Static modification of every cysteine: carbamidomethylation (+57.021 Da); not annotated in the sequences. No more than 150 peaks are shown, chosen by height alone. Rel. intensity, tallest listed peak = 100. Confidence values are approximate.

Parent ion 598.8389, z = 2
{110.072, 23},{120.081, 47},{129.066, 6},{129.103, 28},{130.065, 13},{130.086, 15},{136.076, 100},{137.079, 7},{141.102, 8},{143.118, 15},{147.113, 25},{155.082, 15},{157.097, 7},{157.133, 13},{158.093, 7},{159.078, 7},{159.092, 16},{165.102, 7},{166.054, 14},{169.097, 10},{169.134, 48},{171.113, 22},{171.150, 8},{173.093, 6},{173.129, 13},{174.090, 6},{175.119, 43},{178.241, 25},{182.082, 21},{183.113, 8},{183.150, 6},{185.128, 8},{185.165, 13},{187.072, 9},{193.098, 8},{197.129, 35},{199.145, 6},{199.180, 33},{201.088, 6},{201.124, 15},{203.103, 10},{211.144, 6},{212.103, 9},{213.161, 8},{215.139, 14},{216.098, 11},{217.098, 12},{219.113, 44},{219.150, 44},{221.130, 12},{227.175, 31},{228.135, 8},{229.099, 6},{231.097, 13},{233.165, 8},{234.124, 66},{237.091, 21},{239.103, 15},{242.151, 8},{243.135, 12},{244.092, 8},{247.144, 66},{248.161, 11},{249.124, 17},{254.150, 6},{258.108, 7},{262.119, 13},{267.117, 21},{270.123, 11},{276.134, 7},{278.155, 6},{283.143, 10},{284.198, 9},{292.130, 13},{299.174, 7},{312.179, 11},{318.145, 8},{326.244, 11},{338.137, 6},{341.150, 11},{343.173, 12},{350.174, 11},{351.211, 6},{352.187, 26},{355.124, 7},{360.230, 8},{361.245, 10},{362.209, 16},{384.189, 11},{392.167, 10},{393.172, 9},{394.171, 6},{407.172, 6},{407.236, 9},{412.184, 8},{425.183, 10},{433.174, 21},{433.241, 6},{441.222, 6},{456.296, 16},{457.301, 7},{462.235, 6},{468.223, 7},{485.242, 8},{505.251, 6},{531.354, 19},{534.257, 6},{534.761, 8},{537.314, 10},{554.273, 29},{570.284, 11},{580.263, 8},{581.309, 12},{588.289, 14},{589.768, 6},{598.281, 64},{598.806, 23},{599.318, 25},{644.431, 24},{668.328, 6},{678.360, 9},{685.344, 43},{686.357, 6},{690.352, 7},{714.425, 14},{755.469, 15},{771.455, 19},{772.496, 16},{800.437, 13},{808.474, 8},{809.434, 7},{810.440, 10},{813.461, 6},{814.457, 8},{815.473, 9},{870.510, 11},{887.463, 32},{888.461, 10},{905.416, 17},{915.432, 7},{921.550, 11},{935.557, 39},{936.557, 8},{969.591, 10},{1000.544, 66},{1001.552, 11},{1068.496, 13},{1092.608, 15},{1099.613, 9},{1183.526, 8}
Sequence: NFYQLGIITK (0.99)
Modified residues: none; Formula: C57H89N13O15; Theoretical neutral mass: 1195.6601 Da; Mass error: +2.6 ppm; Order not fixed by the main ion series: N1-F2, G6-I7
Ions assigned: 120.08 imm(F), 129.10 y1-H2O, 130.09 y1-NH3, 136.08 imm(Y), 137.08 imm(Y)+i, 147.11 y1, 234.12 a2, 248.16 y2, 262.12 b2, 284.20 internal-LGI, 299.17 internal-QLG, 361.25 y3, 407.17 b3-H2O, 425.18 b3, 462.24 internal-YQLG, 531.35 y5, 644.43 y6, 755.47 y7-NH3, 772.50 y7, 935.56 y8, 936.56 y8+i

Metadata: Taxonomy: Moorella thermoacetica ATCC 39073. Recorded for this sample: strain: ATCC 39073. Proteins were cut into peptides with trypsin. Note that the data were acquired on Orbitrap Fusion Lumos with HCD fragmentation.